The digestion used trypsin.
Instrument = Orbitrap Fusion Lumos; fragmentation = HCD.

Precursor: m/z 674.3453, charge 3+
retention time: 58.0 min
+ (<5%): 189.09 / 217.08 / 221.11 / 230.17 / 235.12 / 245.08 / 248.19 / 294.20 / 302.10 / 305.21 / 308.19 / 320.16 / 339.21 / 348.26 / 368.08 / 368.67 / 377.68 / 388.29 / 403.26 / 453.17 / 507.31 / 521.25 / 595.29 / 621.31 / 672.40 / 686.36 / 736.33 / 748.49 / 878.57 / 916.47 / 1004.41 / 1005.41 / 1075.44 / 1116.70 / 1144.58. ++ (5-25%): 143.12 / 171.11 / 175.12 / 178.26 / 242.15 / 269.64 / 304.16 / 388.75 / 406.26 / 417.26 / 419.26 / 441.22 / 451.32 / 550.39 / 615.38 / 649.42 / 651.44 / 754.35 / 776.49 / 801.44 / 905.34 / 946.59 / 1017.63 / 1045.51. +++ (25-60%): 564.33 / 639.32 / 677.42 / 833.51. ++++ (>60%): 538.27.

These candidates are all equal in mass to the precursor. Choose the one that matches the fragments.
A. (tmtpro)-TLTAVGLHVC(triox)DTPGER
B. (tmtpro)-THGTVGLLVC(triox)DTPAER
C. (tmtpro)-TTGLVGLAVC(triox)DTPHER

C, i.e. (tmtpro)-TTGLVGLAVC(triox)DTPHER.

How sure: 90%
Assignments:
internal-GL-CO: 143.12
internal-GL: 171.11
y(1): 175.12
internal-DT-CO: 189.09
internal-DT: 217.08
y(3) 2+: 221.11
internal-PH: 235.12
internal-GLA: 242.15
y(4) 2+: 269.64
y(2): 304.16
tag ion: 305.21
y(5) 2+: 320.16
internal-C(triox)DT: 368.08
y(6)-H2O 2+: 368.67
y(6) 2+: 377.68
b(1): 406.26
y(3): 441.22
y(7) 2+: 453.17
b(2): 507.31
y(4)-NH3: 521.25
y(4): 538.27
b(3): 564.33
y(5)-H2O: 621.31
y(5): 639.32
a(4): 649.42
b(4): 677.42
y(6)-H2O: 736.33
a(5): 748.49
y(6): 754.35
b(5): 776.49
b(6): 833.51
y(7): 905.34
b(7): 946.59
y(8): 1004.41
y(8) isotope: 1005.41
b(8): 1017.63
y(9): 1075.44
b(9): 1116.70